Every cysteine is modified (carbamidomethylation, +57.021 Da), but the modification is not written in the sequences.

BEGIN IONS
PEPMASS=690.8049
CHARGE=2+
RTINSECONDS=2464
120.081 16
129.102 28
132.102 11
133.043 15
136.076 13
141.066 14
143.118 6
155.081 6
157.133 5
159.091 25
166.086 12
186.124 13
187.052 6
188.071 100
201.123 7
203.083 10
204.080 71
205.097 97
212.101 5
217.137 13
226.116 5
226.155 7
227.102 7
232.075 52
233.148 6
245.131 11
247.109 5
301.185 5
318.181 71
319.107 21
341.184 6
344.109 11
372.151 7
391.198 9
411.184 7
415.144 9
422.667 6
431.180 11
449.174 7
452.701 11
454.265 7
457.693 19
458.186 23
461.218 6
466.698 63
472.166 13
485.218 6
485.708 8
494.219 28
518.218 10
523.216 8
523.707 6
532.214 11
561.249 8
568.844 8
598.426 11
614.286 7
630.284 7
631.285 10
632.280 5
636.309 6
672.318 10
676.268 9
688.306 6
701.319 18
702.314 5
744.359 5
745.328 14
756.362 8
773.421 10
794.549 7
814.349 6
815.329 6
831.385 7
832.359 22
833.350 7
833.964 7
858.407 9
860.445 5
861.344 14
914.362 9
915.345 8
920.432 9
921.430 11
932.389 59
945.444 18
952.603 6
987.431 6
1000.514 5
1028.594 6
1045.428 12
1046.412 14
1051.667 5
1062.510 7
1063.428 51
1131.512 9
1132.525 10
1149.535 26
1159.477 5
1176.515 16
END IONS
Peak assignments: {"a1": 133.043, "immonium W": 159.091, "internal GK": 186.124, "internal AM": 203.083, "a2": 204.080, "y1": 205.097, "internal ML-28": 217.137, "b2": 232.075, "internal ML": 245.131, "y2": 318.181, "b3": 319.107, "internal DGQA": 372.151, "b5-18": 415.144, "b9-17^2+": 422.667, "b9^2+": 431.180, "b10-18^2+": 457.693, "b10-17^2+": 458.186, "b10^2+": 466.698, "b11-18^2+": 523.216, "b11-17^2+": 523.707, "b11^2+": 532.214, "b6": 561.249, "y5-17": 631.285, "b7": 676.268, "y6-17": 688.306, "b9": 861.344, "b10": 932.389, "b11-18": 1045.428, "b11-17": 1046.412, "y10": 1062.510, "b11": 1063.428, "y11": 1149.535, "b12-17": 1159.477, "b12": 1176.515}
Match: CASGGKDGQAMLW
Chance of being right: 99%
Molecular formula: C57H89N17O19S2
Theoretical neutral mass: 1379.5962 Da
Precursor mass error: -0.7 ppm
Explained intensity: 54%
Source protein: Small ribosomal subunit protein RACK1 (RACK1, P63244)
Position in protein: 207-219
Measured neutral mass: 1379.595 Da
Stretches of unproven order: C1-A2, G4-K6, G8-Q9

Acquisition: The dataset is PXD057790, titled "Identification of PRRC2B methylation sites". Organism(s): Homo sapiens. Sample conditions: strain: HEK 293T; extract: chymotrypsin digest. Digest: chymotrypsin. The measurements used Q Exactive as the mass spectrometer and HCD for fragmentation.